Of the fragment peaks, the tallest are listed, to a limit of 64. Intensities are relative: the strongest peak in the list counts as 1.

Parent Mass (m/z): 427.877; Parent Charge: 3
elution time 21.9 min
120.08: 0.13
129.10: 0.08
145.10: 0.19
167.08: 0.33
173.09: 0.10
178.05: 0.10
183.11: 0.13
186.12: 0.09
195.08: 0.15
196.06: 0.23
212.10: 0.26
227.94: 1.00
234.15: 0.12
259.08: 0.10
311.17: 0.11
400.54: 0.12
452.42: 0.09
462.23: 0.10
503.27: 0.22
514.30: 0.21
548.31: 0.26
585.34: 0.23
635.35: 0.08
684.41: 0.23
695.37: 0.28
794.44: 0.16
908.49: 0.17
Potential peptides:
1. EM(+15.99)PNVFGKESK [0.99]
Molecular formula: C55H88N14O19S | Theoretical neutral mass: 1280.6071 Da | Bond coverage: 6 of 10 | Observed mass: 1280.609 Da | Residues the ladder does not order: E1-M2, G7-E9, S10-K11
Peak labels: immonium F 120.08; y(1)-H2O 129.10; y(3)-H2O++ 173.09; y(2) 234.15; b(2)-H2O 259.08; internal PNV 311.17; internal FGKE 462.23; y(9)++ 503.27; y(5) 548.31; y(6) 695.37; y(7) 794.44; y(8) 908.49

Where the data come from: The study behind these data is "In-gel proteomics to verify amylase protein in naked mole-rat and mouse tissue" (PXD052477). The study covers Mus musculus and Heterocephalus glaber. Experimental condition: extract: in-gel tryptic digest. Peptides were produced with trypsin as the protease. These are HCD spectra acquired on Orbitrap Exploris 480.